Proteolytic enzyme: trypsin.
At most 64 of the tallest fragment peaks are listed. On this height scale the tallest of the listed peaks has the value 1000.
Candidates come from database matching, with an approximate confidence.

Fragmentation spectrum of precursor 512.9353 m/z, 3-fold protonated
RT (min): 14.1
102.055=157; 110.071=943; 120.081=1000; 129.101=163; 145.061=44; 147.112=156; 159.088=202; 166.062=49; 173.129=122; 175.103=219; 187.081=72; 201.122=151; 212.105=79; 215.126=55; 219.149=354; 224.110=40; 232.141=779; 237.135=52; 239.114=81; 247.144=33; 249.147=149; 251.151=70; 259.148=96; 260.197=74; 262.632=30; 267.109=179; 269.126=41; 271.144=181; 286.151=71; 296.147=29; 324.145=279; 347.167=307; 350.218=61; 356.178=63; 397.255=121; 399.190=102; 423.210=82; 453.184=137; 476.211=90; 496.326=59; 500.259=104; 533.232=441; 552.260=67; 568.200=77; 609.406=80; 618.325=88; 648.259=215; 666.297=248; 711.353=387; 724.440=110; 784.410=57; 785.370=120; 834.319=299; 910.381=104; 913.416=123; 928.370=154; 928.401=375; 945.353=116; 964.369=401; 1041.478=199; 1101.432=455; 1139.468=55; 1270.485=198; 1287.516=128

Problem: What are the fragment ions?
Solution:
147.112 y1
260.197 y2
397.255 y3
496.326 y4
609.406 y5
724.440 y6
286.151 b2
423.210 b3
212.105 b3++
552.260 b4
666.297 b6
928.401 b8
1041.478 b9
129.101 y1-H2O
269.126 b2-NH3
910.381 b8-H2O
102.055 a1
350.218 int. LVH
110.071 Imm-H
120.081 Imm-F

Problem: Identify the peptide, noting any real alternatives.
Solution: ERHEGGFDLVHIK
How sure: 99%

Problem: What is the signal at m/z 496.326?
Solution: m/z 496.326 represents y4, namely the last 4 residues (VHIK), charge 1+.